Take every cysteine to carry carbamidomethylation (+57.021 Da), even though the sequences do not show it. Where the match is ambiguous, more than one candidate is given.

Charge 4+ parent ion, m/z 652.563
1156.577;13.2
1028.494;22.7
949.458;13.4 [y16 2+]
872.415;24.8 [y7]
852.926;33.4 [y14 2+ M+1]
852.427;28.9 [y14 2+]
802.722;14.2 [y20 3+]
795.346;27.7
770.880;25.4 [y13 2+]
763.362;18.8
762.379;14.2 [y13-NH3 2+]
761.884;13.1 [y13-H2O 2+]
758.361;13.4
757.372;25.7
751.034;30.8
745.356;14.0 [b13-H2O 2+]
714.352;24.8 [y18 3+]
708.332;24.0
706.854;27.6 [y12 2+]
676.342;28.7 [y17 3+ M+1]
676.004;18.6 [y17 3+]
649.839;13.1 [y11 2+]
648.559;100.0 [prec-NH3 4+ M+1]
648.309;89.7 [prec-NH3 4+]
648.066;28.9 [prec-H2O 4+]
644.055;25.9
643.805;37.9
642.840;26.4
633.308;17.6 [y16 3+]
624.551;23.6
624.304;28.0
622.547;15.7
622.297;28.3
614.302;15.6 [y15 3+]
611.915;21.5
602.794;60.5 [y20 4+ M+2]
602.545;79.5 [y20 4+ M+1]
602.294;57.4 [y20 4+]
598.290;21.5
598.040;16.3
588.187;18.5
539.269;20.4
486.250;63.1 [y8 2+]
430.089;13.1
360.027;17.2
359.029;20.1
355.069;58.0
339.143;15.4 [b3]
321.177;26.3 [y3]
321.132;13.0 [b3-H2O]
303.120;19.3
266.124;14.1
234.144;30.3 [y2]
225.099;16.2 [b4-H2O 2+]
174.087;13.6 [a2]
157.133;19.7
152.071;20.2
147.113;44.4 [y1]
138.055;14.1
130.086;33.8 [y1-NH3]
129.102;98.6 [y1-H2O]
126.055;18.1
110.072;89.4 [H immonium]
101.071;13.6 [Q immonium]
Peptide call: NSHQN[Deamidated]KGHYQNVVEVREEHSSK [0.65] or NSHQ[Deamidated]NKGHYQNVVEVREEHSSK [0.30]
Too few site-determining ions to place the modification firmly.
Protein match: Semenogelin-1 (SEMG1, P04279)
Position in protein: 212-233
Protein's organism: Homo sapiens

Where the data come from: The sample analysed here came from Homo sapiens. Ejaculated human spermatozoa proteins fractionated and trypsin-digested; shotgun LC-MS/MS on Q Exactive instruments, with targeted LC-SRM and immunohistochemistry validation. Conditions of this sample: material: ejaculated spermatozoa. Digest: trypsin. Acquired with HCD fragmentation.